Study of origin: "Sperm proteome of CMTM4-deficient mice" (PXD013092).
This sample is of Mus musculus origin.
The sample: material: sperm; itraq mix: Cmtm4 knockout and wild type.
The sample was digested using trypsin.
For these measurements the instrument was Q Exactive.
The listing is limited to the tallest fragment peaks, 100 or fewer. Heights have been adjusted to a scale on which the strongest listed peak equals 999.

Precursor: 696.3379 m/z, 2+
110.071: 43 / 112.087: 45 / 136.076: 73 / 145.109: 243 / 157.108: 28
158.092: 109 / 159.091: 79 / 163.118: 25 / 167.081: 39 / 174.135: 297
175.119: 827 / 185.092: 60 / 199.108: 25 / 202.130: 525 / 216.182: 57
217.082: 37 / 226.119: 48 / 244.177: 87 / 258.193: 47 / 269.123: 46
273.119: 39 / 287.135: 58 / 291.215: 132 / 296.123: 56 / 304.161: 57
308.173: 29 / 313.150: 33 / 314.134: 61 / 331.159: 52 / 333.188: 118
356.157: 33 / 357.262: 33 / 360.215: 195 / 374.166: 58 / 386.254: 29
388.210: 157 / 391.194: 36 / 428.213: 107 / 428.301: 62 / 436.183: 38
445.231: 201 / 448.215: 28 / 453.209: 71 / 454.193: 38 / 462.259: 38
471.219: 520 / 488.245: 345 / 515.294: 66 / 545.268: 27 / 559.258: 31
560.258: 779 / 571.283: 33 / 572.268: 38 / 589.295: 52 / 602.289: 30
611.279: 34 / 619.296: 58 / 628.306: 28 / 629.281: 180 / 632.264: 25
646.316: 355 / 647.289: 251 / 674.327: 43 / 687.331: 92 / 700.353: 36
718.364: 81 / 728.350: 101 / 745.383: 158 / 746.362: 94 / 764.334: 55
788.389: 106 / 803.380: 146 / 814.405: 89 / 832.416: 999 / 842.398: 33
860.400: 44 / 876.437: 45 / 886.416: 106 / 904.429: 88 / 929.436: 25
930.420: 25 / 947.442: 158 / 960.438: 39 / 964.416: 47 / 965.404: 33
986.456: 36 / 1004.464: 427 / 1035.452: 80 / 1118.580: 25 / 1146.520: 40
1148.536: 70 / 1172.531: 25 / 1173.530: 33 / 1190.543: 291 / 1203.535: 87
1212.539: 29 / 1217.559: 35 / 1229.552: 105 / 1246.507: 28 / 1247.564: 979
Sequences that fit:
1) [iTRAQ4plex]-GWGDSVGTPSER, probability 99%
Explained intensity: 72%
Species: Mus musculus
Order not fixed by the main ion series: none
Annotation: 112.087 = imm(R-NH3); 145.109 = intact tag; 157.108 = y1-H2O; 158.092 = y1-NH3; 159.091 = imm(W); 167.081 = internal PS-H2O; 174.135 = a1; 175.119 = y1; 185.092 = internal PS; 199.108 = internal TP; 202.130 = b1; 217.082 = internal SE; 287.135 = y2-NH3; 296.123 = internal PSE-H2O; 304.161 = y2; 314.134 = internal PSE; 360.215 = a2; 374.166 = y3-NH3; 388.210 = b2; 391.194 = y3; 445.231 = b3; 471.219 = y4-NH3; 488.245 = y4; 560.258 = b4; 571.283 = y5-H2O; 572.268 = y5-NH3; 589.295 = y5; 619.296 = a5; 628.306 = y6-H2O; 629.281 = b5-H2O; 646.316 = y6; 647.289 = b5; 687.331 = prec-H2O++; 718.364 = a6; 728.350 = b6-H2O; 745.383 = y7; 746.362 = b6; 803.380 = b7; 814.405 = y8-H2O; 832.416 = y8; 876.437 = a8; 886.416 = b8-H2O; 904.429 = b8; 929.436 = y9-H2O; 930.420 = y9-NH3; 947.442 = y9; 986.456 = y10-H2O; 1004.464 = y10; 1172.531 = y11-H2O; 1173.530 = y11-H2O 13C; 1190.543 = y11; 1217.559 = b11